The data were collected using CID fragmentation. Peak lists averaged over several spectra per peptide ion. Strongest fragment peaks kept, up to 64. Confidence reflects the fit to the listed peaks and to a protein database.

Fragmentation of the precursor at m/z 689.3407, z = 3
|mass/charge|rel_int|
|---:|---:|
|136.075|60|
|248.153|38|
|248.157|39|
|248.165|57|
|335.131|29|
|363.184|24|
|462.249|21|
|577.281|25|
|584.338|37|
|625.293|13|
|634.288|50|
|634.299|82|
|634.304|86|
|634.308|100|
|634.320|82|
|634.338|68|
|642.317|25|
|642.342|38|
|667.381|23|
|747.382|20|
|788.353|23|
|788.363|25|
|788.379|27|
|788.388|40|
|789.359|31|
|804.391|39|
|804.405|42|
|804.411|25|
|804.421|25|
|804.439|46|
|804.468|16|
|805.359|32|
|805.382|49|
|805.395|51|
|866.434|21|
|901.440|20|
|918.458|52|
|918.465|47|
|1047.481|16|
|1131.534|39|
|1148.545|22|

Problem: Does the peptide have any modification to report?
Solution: None.

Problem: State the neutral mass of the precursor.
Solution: 2065.000 Da, where the mass equals 3 times (m/z − 1.00728).

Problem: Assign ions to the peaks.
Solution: 248.157 -> y2, 363.184 -> y3, 462.249 -> y4, 577.281 -> y5, 634.304 -> y6, 747.382 -> y7, 804.411 -> y8, 918.458 -> y9, 1047.481 -> y10, 866.434 -> y16^2+, 335.131 -> b3, 642.317 -> b6, 805.382 -> b7, 918.465 -> b8, 1148.545 -> b10, 625.293 -> b6-NH3, 788.363 -> b7-NH3, 901.440 -> b8-NH3, 1131.534 -> b10-NH3, 584.338 -> internal PPIYI, 136.075 -> imm(Y)

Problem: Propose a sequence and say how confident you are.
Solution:
1. YGNPPIYITENGIGDVDTK (very strong)